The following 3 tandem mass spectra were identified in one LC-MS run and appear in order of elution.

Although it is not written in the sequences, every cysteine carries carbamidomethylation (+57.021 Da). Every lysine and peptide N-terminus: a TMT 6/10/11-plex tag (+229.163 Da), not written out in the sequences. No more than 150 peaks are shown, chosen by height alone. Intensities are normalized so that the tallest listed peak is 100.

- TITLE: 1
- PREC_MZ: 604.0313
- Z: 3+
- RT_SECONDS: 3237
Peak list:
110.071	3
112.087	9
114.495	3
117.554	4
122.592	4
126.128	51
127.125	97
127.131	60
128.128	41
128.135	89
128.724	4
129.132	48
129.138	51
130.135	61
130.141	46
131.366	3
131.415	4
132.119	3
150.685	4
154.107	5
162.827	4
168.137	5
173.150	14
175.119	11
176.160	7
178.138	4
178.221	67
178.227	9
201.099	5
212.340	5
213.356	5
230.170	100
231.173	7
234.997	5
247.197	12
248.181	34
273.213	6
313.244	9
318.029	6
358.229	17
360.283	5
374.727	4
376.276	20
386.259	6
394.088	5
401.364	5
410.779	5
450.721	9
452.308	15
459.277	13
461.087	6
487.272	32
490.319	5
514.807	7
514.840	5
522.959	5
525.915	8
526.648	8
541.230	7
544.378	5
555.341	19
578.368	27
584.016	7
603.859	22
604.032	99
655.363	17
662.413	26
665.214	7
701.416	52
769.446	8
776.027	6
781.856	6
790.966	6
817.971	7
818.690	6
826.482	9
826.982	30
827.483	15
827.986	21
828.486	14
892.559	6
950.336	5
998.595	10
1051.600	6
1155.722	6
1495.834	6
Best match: QEPAPKPNNK
ID confidence: 99%
Also possible: -
Modified residues: only the fixed ones
Elemental formula: C72[13C]12H139N18[15N]3O22
Mass error: +0.2 ppm
Backbone bonds with an ion: 6 of 9
From protein: Cleavage and polyadenylation specificity factor subunit 7 (Cpsf7, Q8BTV2)
Observed mass: 1809.072 Da
Fragment assignments: 376.276 (y1) | 490.319 (y2) | 701.416 (y4) | 1155.722 (y6) | 578.368 (y6 2+) | 662.413 (y8 2+) | 358.229 (b1) | 487.272 (b2) | 655.363 (b4) | 555.341 (b6 2+) | 459.277 (a2) | 604.032 (p 3+) | 230.170 (tag ion) | 126.128 (tag reporter) | 127.125 (tag reporter) | 127.131 (tag reporter) | 128.128 (tag reporter) | 128.135 (tag reporter) | 129.132 (tag reporter) | 129.138 (tag reporter) | 130.135 (tag reporter) | 130.141 (tag reporter) | 231.173 (tag ion isotope)

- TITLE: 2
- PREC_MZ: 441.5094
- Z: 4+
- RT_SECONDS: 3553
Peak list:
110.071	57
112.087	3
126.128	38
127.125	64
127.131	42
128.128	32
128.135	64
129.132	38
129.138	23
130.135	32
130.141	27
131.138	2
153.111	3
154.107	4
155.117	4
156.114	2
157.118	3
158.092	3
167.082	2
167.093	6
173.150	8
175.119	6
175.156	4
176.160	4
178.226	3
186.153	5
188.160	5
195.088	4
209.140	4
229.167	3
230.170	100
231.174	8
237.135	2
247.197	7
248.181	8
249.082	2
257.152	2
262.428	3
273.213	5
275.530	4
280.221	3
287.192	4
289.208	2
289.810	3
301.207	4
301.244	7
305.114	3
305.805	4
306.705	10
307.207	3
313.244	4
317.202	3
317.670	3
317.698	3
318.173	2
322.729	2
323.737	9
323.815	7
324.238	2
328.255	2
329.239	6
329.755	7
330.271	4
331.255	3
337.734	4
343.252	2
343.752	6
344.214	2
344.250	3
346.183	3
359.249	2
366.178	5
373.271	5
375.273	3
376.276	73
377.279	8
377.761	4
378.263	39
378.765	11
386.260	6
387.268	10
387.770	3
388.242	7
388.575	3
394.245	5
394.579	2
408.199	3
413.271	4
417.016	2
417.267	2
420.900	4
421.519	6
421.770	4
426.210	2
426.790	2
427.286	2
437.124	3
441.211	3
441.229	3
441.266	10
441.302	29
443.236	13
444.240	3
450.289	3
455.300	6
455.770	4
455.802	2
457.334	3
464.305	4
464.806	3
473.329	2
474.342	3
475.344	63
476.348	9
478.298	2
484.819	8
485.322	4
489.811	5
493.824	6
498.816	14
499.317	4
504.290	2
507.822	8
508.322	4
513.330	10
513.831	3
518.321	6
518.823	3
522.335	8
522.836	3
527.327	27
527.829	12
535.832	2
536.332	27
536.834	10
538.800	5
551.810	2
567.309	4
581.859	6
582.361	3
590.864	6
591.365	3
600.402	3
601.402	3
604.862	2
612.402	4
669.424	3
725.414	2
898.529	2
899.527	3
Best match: VKS[+79.9663]PGSGHVK
ID confidence: 98%
Also possible: -
Modified residues: phosphorylation on S3
Elemental formula: C67[13C]12H135N17[15N]3O22P
Mass error: -1.5 ppm
Backbone bonds with an ion: 8 of 9
Observed mass: 1762.008 Da
Fragment assignments: 376.276 (y1) | 475.344 (y2) | 612.402 (y3) | 306.705 (y3 2+) | 669.424 (y4) | 455.770 (y7 2+) | 329.239 (b1) | 343.752 (b2 2+) | 504.290 (b5 2+) | 359.249 (y1-NH3) | 457.334 (y2-H2O) | 378.263 (b3-H3PO4 2+) | 426.790 (b4-H3PO4 2+) | 455.300 (b5-H3PO4 2+) | 498.816 (b6-H3PO4 2+) | 538.800 (b6-H2O 2+) | 527.327 (b7-H3PO4 2+) | 567.309 (b7-H2O 2+) | 301.244 (a1) | 417.016 (p-H3PO4 4+) | 167.093 (internal-GH-CO) | 195.088 (internal-GH) | 209.140 (internal-HV-CO) | 237.135 (internal-HV) | 110.071 (imm(H)) | 230.170 (tag ion) | 126.128 (tag reporter) | 127.125 (tag reporter) | 127.131 (tag reporter) | 128.128 (tag reporter) | 128.135 (tag reporter) | 129.132 (tag reporter) | 129.138 (tag reporter) | 130.135 (tag reporter) | 130.141 (tag reporter) | 131.138 (tag reporter) | 231.174 (tag ion isotope) | 307.207 (y3 2+ isotope) | 344.250 (b2 2+ isotope) | 377.279 (y1 isotope) | 378.765 (b3-H3PO4 2+ isotope) | 417.267 (p-H3PO4 4+ isotope) | 455.802 (b5-H3PO4 2+ isotope) | 476.348 (y2 isotope) | 499.317 (b6-H3PO4 2+ isotope) | 527.829 (b7-H3PO4 2+ isotope)

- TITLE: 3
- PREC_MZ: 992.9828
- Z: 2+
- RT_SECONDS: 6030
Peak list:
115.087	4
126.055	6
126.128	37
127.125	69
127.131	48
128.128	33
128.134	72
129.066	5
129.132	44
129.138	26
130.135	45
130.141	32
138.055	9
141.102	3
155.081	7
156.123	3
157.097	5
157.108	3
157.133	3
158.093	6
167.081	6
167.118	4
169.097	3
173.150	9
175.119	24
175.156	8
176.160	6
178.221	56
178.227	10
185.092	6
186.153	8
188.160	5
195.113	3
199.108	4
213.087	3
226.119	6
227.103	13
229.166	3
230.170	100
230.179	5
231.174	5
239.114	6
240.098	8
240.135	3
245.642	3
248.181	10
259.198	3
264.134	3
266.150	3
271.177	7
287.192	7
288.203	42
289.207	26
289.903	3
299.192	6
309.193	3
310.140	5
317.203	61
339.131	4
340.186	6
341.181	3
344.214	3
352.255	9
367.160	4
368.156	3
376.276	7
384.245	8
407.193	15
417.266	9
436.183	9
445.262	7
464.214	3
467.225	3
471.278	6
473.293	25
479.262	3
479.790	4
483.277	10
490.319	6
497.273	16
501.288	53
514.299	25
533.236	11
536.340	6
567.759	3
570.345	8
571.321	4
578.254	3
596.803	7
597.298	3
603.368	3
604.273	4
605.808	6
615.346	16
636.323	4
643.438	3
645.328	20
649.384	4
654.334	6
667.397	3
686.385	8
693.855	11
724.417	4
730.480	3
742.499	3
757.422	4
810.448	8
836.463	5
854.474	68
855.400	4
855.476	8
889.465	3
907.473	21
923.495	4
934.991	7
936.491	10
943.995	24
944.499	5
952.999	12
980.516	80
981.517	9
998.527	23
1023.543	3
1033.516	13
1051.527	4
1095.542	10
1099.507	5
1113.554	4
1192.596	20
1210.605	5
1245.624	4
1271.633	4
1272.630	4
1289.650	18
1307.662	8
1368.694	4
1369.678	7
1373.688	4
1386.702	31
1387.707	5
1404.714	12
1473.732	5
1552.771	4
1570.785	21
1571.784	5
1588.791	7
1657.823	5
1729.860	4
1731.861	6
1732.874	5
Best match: SPSPPPDGS[+79.9663]PAATPEIR
ID confidence: 99%
Also possible: -
Modified residues: phosphorylation on S9
Elemental formula: C80[13C]4H135N21[15N]O31P
Mass error: +0.2 ppm
Backbone bonds with an ion: 10 of 16
From protein: Myc box-dependent-interacting protein 1 (Bin1, O08539)
Observed mass: 1983.951 Da
Fragment assignments: 175.119 (y1) | 288.203 (y2) | 514.299 (y4) | 615.346 (y5) | 686.385 (y6) | 757.422 (y7) | 854.474 (y8) | 317.203 (b1) | 501.288 (b3) | 907.473 (b7) | 157.108 (y1-H2O) | 158.093 (y1-NH3) | 271.177 (y2-NH3) | 497.273 (y4-NH3) | 836.463 (y8-H2O) | 923.495 (y9-H3PO4) | 980.516 (y10-H3PO4) | 1095.542 (y11-H3PO4) | 1192.596 (y12-H3PO4) | 596.803 (y12-H3PO4 2+) | 1289.650 (y13-H3PO4) | 645.328 (y13-H3PO4 2+) | 1386.702 (y14-H3PO4) | 693.855 (y14-H3PO4 2+) | 1473.732 (y15-H3PO4) | 1570.785 (y16-H3PO4) | 483.277 (b3-H2O) | 889.465 (b7-H2O) | 1033.516 (b9-H3PO4) | 1373.688 (b13-H3PO4) | 473.293 (a3) | 943.995 (p-H3PO4 2+) | 141.102 (internal-PA-CO) | 157.097 (internal-PS-CO) | 167.081 (internal-PS-H2O) | 167.118 (internal-PP-CO) | 169.097 (internal-PA) | 185.092 (internal-PS) | 195.113 (internal-PP) | 199.108 (internal-TP) | 213.087 (internal-PD) | 227.103 (internal-PE) | 240.135 (internal-PAA) | 310.140 (internal-PPD) | 340.186 (internal-PEI) | 341.181 (internal-PAAT) | 367.160 (internal-PPDG) | 407.193 (internal-PPPD) | 464.214 (internal-PPPDG) | 230.170 (tag ion) | 126.128 (tag reporter) | 127.125 (tag reporter) | 127.131 (tag reporter) | 128.128 (tag reporter) | 128.134 (tag reporter) | 129.132 (tag reporter) | 129.138 (tag reporter) | 130.135 (tag reporter) | 130.141 (tag reporter) | 231.174 (tag ion isotope) | 855.476 (y8 isotope) | 944.499 (p-H3PO4 2+ isotope) | 981.517 (y10-H3PO4 isotope) | 1387.707 (y14-H3PO4 isotope) | 1571.784 (y16-H3PO4 isotope)

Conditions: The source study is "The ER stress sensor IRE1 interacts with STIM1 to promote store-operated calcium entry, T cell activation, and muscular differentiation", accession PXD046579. Derived from Mus musculus. Lysis, trypsin digestion, TMT labelling, pooling, Fe-NTA phosphopeptide enrichment; nanoLC C18 180 min gradient on Orbitrap Fusion Lumos, DDA with HCD MS2 in Orbitrap. Recorded for this sample: strain: mouse embryonic fibroblasts; material: cells; medium: 25 mM glucose medium; extract: Fe-NTA phosphopeptide enrichment; mixed genotypes: IRE1 knockout and IRE1 knockout with IRE1-HA re-expression. Proteolytic enzyme: trypsin. Note that the data were acquired on Orbitrap Fusion Lumos with HCD fragmentation.